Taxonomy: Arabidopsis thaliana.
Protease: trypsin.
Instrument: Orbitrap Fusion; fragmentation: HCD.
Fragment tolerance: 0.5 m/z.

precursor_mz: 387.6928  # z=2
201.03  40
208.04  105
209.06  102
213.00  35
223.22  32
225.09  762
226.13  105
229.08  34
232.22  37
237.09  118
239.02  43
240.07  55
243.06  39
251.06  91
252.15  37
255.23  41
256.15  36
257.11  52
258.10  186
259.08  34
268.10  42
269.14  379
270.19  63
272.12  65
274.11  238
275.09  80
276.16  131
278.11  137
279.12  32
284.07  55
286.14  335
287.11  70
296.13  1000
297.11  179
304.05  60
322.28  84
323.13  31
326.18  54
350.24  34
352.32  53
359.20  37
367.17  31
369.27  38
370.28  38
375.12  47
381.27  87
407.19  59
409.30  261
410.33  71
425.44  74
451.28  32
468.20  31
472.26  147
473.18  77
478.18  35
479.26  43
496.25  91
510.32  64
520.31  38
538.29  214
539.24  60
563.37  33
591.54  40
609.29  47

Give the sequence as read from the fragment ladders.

The precursor, m/z 387.6928 with charge state 2+, has neutral mass 773.371 Da.

b ions in order from the N-terminus, measured from a proton (1.007):
b2 225.09: +224.08 = tentatively H + S, order unknown
b3 296.13: +71.04 = A
b4 409.30: +113.17 = L/I
b5 538.29: +128.99 = E
b6 609.29: +71.00 = A
Subtracting water and the last b ion from MH+: 147.08 = F

The steps fix {224.08}ALEAF, where a mass stands for residues that they leave open. Leu and Ile weigh the same, so both are written L.

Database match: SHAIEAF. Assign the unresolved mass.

SH accounts for the 224.08 gap (calc. 224.091).
The whole peptide comes to 773.371 Da, against 773.371 measured.

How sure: fairly confident, 90%
Peaks accounted for: 296.13: b3+ | 225.09: b2+ | 409.30: b4+ | 538.29: b5+ | 278.11: b3-H2O+ | 237.09: y2+ | 410.33: b4+ 13C | 539.24: b5+ 13C | 609.29: b6+ | 479.26: y4+ | 268.10: a3+ | 520.31: b5-H2O+